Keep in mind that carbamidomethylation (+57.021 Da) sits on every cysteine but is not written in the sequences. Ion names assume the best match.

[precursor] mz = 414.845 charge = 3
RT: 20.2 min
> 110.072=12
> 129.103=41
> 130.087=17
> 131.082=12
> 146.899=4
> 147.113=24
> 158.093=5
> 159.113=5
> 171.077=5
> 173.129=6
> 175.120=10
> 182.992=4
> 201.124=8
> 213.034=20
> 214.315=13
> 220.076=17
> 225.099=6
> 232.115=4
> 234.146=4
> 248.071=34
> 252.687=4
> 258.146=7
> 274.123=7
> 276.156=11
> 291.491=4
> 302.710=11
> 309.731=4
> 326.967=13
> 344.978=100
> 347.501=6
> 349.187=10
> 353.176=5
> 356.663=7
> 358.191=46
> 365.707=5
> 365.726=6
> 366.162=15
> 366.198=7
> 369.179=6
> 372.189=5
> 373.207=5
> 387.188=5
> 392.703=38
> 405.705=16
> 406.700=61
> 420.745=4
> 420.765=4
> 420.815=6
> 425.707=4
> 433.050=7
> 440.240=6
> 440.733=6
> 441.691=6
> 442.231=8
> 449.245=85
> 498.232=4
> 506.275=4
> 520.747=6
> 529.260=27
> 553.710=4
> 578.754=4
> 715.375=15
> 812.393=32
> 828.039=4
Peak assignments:
* 147.113 = y1 +K
* 276.156 = y2 +E
* 715.375 = y6
* 358.191 = y6^2
* 441.691 = y7^2 +S[Phospho]
* 498.232 = y8^2 +L
* 248.071 = b2 +SC
* 129.103 = y1-H2O
* 130.087 = y1-NH3
* 258.146 = y2-H2O
* 387.188 = y3-H2O
* 349.187 = y6-H2O^2
* 392.703 = y7-H3PO4^2
* 449.245 = y8-H3PO4^2
* 529.260 = y9-H3PO4^2
* 220.076 = a2
Possible sequences:
  SCLS[Phospho]PGREEK, probability 0.99
Formula: C46H80N15O21PS
Theoretical neutral mass: 1241.5112 Da
Intensity explained: 43%
Cleavages seen: 5 of 9
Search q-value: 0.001
Protein: SH2 domain-containing adapter protein F (SHF, Q7M4L6)
Protein's organism: Homo sapiens
Measured neutral mass: 1241.513 Da
Residues the ladder does not order: S1-C2, P5-E8

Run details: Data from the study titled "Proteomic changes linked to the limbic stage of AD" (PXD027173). This sample is of Homo sapiens origin. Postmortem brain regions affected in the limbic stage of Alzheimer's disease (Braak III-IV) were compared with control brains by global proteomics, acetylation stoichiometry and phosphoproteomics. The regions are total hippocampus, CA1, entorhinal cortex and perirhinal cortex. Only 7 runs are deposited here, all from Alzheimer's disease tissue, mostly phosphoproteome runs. Protein cleavage by trypsin. Spectra were acquired by HCD fragmentation; the instrument was Q Exactive HF.